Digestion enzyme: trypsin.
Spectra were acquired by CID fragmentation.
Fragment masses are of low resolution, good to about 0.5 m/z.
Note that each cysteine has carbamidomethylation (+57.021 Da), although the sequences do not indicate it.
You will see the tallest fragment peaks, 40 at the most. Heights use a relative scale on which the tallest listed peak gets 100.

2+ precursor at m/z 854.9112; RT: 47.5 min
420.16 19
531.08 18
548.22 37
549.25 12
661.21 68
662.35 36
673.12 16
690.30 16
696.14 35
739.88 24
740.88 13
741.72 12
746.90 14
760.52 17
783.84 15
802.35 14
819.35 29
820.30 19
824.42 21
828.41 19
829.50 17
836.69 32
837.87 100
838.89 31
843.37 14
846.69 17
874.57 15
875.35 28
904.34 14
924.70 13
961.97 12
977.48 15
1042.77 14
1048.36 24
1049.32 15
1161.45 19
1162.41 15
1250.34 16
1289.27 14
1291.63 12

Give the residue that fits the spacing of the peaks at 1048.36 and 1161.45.
The difference is 113.09, which corresponds to leucine or isoleucine (L/I), residue mass 113.08.

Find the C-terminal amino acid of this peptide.
Lysine, symbol K.

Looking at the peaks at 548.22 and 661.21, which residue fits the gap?
Difference 112.99, in line with leucine or isoleucine (L/I) (residue mass 113.08).

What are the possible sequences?
VMVEDDM(+15.99)LVIQGESK (prob. 0.99)

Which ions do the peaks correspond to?
y4+ at 420.16, y5-NH3+ at 531.08, y5+ at 548.22, y5+ 13C at 549.25, y6+ at 661.21, y6+ 13C at 662.35, y12++ at 690.30, y13++ at 739.88, y7+ at 760.52, b9+ at 1048.36, b9+ 13C at 1049.32, b10+ at 1161.45, b10+ 13C at 1162.41, y11+ at 1250.34

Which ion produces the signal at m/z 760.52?
At m/z 760.52: y7+, corresponding to the last 7 residues (VIQGESK), charge 1+.